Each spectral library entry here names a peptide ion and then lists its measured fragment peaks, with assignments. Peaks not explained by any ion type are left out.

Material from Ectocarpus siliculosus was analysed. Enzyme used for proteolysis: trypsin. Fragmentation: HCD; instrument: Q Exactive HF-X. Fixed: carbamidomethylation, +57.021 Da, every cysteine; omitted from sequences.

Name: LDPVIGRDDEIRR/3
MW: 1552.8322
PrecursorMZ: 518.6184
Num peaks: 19
112.087 3 Imm-R-NH3
175.119 30 y1
201.124 12 a2
222.656 11 y3++
229.118 9 b2
287.178 10 y4++
344.690 8 y5++
442.581 100 y11+++
480.923 5 y12+++
508.767 3 y8++
509.271 4 y8++ iso1
556.303 3 y9-H2O++
556.797 7 y9-NH3++
565.307 9 y9++
606.329 4 y10-NH3++
614.841 6 y10++
654.367 8 y11-H2O++
654.860 13 y11-NH3++
720.888 3 y12++
Confidence: confident, 99%

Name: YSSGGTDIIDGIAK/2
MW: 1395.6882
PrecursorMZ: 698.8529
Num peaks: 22
129.102 38 y1-H2O
130.086 11 y1-NH3
136.076 100 Imm-Y
147.113 29 y1
200.139 4 y2-H2O
201.123 10 y2-NH3
218.150 16 y2
223.108 48 a2
233.092 16 b2-H2O
251.103 23 b2
320.125 10 b3-H2O
388.255 19 y4
503.285 16 y5
564.799 6 y12-H2O++
616.368 18 y6
729.453 8 y7
844.480 11 y8
945.529 5 y9
1002.544 6 y10
1059.568 11 y11
1146.600 17 y12
1233.632 8 y13
Confidence: confident, 99%

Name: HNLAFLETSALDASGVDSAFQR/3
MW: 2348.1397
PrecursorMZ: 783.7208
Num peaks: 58
175.119 22 y1
185.128 5 internal LA
187.071 4 internal DA
200.139 4 internal NL-CO
201.123 5 internal LD-CO
228.134 8 internal NL
229.117 11 internal LD
243.133 5 internal LE
244.130 3 internal SGV
252.109 13 b2
256.092 5 internal DAS-H2O
272.161 4 internal SAL
274.102 5 internal DAS
286.149 5 y2-NH3
300.154 14 internal ALD
303.176 10 y2
347.181 6 b3-H2O
348.694 10 b6++
365.192 10 b3
387.187 10 internal SALD
413.215 23 b7++
433.216 4 y3-NH3
436.230 21 b4
450.244 20 y3
454.734 9 b8-H2O++
463.738 11 b8++
498.249 28 b9-H2O++
507.253 4 b9++
521.281 14 y4
533.768 35 b10-H2O++
542.772 4 b10++
555.301 5 a5
583.297 40 b5
608.314 57 y5
647.822 5 b12-H2O++
648.319 5 b12-NH3++
696.381 52 b6
706.320 5 y6-NH3
723.340 77 y6
822.408 31 y7
825.424 46 b7
861.413 4 y8-H2O
879.429 100 y8
908.462 11 b8-H2O
926.470 16 b8
966.460 85 y9
995.490 23 b9-H2O
1013.500 12 b9
1019.487 5 y10-H2O
1037.500 41 y10
1066.528 32 b10-H2O
1084.538 32 b10
1134.510 8 y11-H2O
1152.525 59 y11
1197.623 9 b11
1265.615 18 y12
1312.652 9 b12
1336.649 5 y13
Confidence: confident, 99%